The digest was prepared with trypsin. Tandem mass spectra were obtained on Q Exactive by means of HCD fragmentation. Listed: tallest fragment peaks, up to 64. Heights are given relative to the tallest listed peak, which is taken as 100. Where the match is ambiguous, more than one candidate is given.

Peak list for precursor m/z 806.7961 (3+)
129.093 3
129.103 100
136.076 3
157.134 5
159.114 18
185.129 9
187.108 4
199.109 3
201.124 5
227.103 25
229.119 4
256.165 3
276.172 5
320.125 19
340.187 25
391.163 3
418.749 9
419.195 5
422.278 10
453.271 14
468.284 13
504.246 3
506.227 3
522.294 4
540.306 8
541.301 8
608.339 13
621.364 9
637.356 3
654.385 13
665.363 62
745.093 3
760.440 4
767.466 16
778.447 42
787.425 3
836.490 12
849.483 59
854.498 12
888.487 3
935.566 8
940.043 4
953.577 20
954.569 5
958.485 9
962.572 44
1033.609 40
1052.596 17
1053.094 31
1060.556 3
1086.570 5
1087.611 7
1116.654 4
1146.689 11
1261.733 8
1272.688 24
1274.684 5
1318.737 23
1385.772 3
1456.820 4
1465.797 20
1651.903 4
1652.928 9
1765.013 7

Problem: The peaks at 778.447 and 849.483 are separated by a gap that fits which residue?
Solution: The separation is 71.036, consistent with alanine (A) at residue mass 71.037.

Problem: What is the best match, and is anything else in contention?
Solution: SVKPQ(deam)ILSVFGDIALAIGGEFKK
Est. probability: 90%

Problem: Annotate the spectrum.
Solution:
y3 +FKK: 422.278
y5 +GE: 608.339
y6 +G: 665.363
y7 +I: 778.447
y8 +A: 849.483
y9 +L: 962.572
y10 +A: 1033.609
y11 +I: 1146.689
y12 +D: 1261.733
y13 +G: 1318.737
y14 +F: 1465.797
y16 +SV: 1651.903
y17 +L: 1765.013
y20^2 +PQ(deam)I: 1052.596
y21^2 +K: 1116.654
b2 +SV: 187.108
b5 +KPQ(deam): 541.301
b6 +I: 654.385
b7 +L: 767.466
b8 +S: 854.498
b9 +V: 953.577
b12 +FGD: 1272.688
b13 +I: 1385.772
b14 +A: 1456.820
y1-H2O: 129.103
y7-H2O: 760.440
b6-NH3: 637.356
b8-H2O: 836.490
b8-H2O^2: 418.749
b9-H2O: 935.566
b9-H2O^2: 468.284
a2: 159.114
int. IA-CO: 157.134
int. IA: 185.129
int. PQ(deam)-CO: 199.109
int. LS: 201.124
int. PQ(deam): 227.103
int. DI: 229.119
int. ALA: 256.165
int. FK: 276.172
int. FGD: 320.125
int. PQ(deam)I: 340.187
int. GGEF: 391.163
int. VFGD: 419.195
int. PQ(deam)IL: 453.271
int. PQ(deam)ILS: 540.306
y20^2 M+1: 1053.094

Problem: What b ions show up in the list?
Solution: b2, b5, b6, b7, b8, b9, b12, b13 and b14.

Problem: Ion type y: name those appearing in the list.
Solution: y3, y5, y6, y7, y8, y9, y10, y11, y12, y13, y14, y16, y17, y20 and y21.